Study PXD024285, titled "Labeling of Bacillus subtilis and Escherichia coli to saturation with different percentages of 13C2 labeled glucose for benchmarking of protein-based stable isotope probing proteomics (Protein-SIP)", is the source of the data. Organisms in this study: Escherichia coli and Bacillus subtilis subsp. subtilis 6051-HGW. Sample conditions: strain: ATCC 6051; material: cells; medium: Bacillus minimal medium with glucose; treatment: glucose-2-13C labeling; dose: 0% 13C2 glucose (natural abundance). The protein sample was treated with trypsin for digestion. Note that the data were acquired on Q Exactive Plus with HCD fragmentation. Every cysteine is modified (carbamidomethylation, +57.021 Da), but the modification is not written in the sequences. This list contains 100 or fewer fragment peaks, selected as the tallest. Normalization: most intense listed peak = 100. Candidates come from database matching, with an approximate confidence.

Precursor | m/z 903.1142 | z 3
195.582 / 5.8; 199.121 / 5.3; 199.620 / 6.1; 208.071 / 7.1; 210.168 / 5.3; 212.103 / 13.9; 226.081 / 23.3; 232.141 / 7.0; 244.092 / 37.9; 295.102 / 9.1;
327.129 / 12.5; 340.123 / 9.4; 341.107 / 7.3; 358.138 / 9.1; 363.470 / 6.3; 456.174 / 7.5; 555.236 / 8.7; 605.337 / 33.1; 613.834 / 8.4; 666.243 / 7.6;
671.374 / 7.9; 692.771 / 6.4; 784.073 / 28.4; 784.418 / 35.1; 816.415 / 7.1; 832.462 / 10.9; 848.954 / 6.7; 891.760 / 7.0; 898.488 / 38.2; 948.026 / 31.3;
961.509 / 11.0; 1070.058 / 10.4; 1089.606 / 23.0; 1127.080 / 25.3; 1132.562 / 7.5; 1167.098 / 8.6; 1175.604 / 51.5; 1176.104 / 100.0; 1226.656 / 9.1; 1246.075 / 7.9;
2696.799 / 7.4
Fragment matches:
- y2, 232.14
- y5, 605.34
- y7, 832.46
- y8, 961.51
- y9, 1089.61
- y10, 1226.66
- y10++, 613.83
- y14++, 848.95
- y15++, 898.49
- y16++, 948.03
- y18++, 1070.06
- y19++, 1127.08
- y20++, 1175.60
- y20+++, 784.07
- b2, 244.09
- b3, 358.14
- y20-NH3++, 1167.10
- b2-H2O, 226.08
- b3-H2O, 340.12
- b3-NH3, 341.11
- b6-H2O, 666.24
- int NP, 212.10
- int PND, 327.13
- int PNDE, 456.17
- int PNDEV, 555.24
- y20++ iso1, 1176.10
Assignment: ENNPNDEVVELDLHKENLPYLGR (confidence 0.99)
Formula: C117H183N33O41 | Calculated monoisotopic mass: 2706.3249 Da | Error: -1.5 ppm | Share of listed intensity explained: 80% | Backbone bonds with an ion: 13 of 22 | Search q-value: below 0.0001 | Species: Bacillus subtilis | Precursor neutral mass: 2706.321 Da | Residues the ladder does not order: E1-N2, D6-E7, E10-L13, N17-L18, P19-L21, G22-R23